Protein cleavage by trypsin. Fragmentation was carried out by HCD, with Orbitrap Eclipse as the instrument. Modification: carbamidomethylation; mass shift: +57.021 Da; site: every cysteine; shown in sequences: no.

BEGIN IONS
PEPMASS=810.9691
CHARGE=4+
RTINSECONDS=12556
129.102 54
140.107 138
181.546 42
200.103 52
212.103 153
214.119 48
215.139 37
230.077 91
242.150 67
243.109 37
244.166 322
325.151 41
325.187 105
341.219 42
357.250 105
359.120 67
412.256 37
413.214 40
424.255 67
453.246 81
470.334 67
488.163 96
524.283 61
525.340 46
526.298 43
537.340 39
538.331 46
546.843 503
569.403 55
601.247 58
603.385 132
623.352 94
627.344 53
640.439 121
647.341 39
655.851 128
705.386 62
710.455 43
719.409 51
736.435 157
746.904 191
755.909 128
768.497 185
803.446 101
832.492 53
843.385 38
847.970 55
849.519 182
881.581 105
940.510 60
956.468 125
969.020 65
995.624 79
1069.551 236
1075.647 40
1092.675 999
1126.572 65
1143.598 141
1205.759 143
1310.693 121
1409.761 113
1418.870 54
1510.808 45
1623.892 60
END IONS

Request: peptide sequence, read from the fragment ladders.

A precursor at m/z 810.9691 with charge 4+ means a neutral mass of 3239.847 Da.

y fragments, read from the C-terminus, starting with one water and one proton (19.018):
y2 244.166: +225.148 = possibly K + P (order not shown)
y3 357.250: +113.084 = L/I
y4 470.334: +113.084 = L/I
y5 569.403: +99.069 = V
y6 640.439: +71.036 = A
y7 768.497: +128.058 = Q
y8 881.581: +113.084 = L/I
y9 995.624: +114.043 = N
y10 1092.675: +97.051 = P
y11 1205.759: +113.084 = L/I
y? 1418.870: +213.111 = possibly G + R, or N + V (order not shown)
Between the last y ion and the whole peptide (MH+): 1821.98 = a stretch that the mass alone does not identify

Reading from the N-terminal end, the b series starts at a proton (1.007):
b2 230.077: +229.070 = possibly D + N (order not shown)
b3 359.120: +129.043 = E
b4 488.163: +129.043 = E
b5 601.247: +113.084 = L/I
b7 843.385: +242.138 = possibly E + L/I, or K + N (order not shown)
b8 956.468: +113.083 = L/I
b9 1069.551: +113.083 = L/I
b10 1126.572: +57.021 = G
b? 1310.693: +184.121 = possibly A + L/I (order not shown)
b? 1409.761: +99.068 = V
b? 1510.808: +101.047 = T
b? 1623.892: +113.084 = L/I

b 1623.892 plus y 1418.870 differs from the neutral mass plus two protons by 199.10 = possibly A + Q (order not shown)

That gives [229.070 Da]EEL[242.138 Da]LLG[184.121 Da]VTL[199.10 Da][213.111 Da]LPNLQAVLL[225.148 Da]; these steps do not settle the rest. Any L could be I.

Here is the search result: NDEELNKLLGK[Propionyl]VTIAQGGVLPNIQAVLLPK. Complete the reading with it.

229.070: ND, 229.070 by calculation
242.138: NK, 242.138 by calculation
184.121: K[Propionyl], 184.121 by calculation
199.10: AQ, 199.096 by calculation
213.111: GGV, 213.111 by calculation
225.148: PK, 225.148 by calculation
Its calculated mass is 3239.849 Da, and the precursor gives 3239.847.

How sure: 0.90
Fragment annotation: y_1-H2O 129.102, int AQ 200.103, int PN 212.103, int GGV 214.119, int TI 215.139, b_2 230.077, int GK[Propionyl] 242.150, int QGG 243.109, y_2 244.166, int LPN 325.187, int GK[Propionyl]V 341.219, y_3 357.250, b_3 359.120, int IQAV 412.256, int VLPN 424.255, int PNIQ 453.246, y_4 470.334, b_4 488.163, int PNIQA 524.283, y_10-NH3^2 538.331, y_10^2 546.843, y_5 569.403, b_5 601.247, y_11^2 603.385, int PNIQAV 623.352, b_17^3 627.344, y_6 640.439, b_11-NH3^2 647.341, b_11^2 655.851, b_12^2 705.386, b_13-H2O^2 746.904, b_13^2 755.909, y_7 768.497, b_14-H2O^2 803.446, b_7 843.385, b_15^2 847.970, y_8 881.581, b_17^2 940.510, b_8 956.468, b_18^2 969.020, y_9 995.624, b_9 1069.551, y_10-NH3 1075.647, y_10 1092.675, b_10 1126.572, y_11 1205.759, b_11 1310.693, b_12 1409.761, y_14 1418.870, b_13 1510.808, b_14 1623.892